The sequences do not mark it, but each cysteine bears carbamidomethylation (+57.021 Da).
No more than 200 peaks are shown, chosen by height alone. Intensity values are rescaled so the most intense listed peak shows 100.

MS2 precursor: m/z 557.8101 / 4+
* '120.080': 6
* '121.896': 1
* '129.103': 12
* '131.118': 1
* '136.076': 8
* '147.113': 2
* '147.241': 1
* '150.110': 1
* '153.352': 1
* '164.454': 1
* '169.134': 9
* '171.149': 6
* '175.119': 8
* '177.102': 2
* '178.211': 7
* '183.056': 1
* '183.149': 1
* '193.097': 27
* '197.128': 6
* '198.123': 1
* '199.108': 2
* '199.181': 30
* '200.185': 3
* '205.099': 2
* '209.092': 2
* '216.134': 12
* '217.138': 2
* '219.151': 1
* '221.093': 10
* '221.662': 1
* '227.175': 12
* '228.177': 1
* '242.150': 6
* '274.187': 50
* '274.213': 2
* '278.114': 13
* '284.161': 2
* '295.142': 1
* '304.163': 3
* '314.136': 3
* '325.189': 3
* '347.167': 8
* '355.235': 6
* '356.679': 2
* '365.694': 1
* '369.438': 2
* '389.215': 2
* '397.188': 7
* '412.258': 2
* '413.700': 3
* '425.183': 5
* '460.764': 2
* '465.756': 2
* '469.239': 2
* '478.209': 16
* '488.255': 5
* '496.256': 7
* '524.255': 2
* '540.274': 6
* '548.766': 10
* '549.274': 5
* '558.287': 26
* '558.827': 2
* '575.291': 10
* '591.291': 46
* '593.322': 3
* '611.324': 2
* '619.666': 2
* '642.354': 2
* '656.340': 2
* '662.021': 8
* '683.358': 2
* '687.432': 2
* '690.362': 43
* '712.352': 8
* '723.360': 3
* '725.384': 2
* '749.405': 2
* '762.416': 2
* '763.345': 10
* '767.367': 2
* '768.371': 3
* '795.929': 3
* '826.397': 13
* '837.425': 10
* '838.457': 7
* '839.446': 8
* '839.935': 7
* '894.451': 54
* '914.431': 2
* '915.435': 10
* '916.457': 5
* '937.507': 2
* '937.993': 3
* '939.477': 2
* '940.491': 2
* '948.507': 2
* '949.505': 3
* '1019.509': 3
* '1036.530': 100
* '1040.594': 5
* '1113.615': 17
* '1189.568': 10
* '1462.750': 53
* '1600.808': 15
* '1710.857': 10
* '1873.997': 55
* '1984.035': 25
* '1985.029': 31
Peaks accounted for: 175.119: y1 | 274.187: y2 | 389.215: y3 | 575.291: y4 | 712.352: y5 | 356.679: y5++ | 826.397: y6 | 413.700: y6++ | 939.477: y7 | 1036.530: y8 | 683.358: y11++ | 1462.750: y12 | 488.255: y12+++ | 795.929: y13++ | 839.446: y14++ | 1873.997: y16 | 937.507: y16++ | 227.175: b2 | 355.235: b3 | 1019.509: y8-NH3 | 723.360: y12-NH3++ | 1984.035: y17-H2O | 199.181: a2 | 169.134: int(PV-CO) | 197.128: int(PV) | 198.123: int(SK-H2O) | 216.134: int(SK) | 242.150: int(LQ) | 284.161: int(PVS) | 314.136: int(PES) | 325.189: int(QPV) | 412.258: int(PVSK) | 200.185: a2 M+1 | 217.138: int(SK) M+1 | 228.177: b2 M+1 | 1985.029: y17-H2O M+1
Match: LLQPVSKPESIPLNHWDVR
Chance of being right: 0.99
Alternatives: -
PTMs: none | Calculated mass: 2227.2113 Da | Explained intensity: 49% | Cleavages seen: 14 of 18 | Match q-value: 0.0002 | Species: Trichoplusia ni | Observed mass: 2227.211 Da | Order not fixed by the main ion series: P4-V5, E9-I11

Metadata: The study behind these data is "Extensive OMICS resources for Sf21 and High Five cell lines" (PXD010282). Organisms in this study: Spodoptera frugiperda and Trichoplusia ni. Recorded for this sample: strain: High Five; material: cells; extract: tryptic peptides, high pH reversed-phase prefractionated; method: MaxQuant Andromeda peak list, HCD FTMS. The proteins were cleaved with trypsin. These are deconvoluted peaks, so an ion of higher charge, the precursor included, can appear at its 1+ m/z.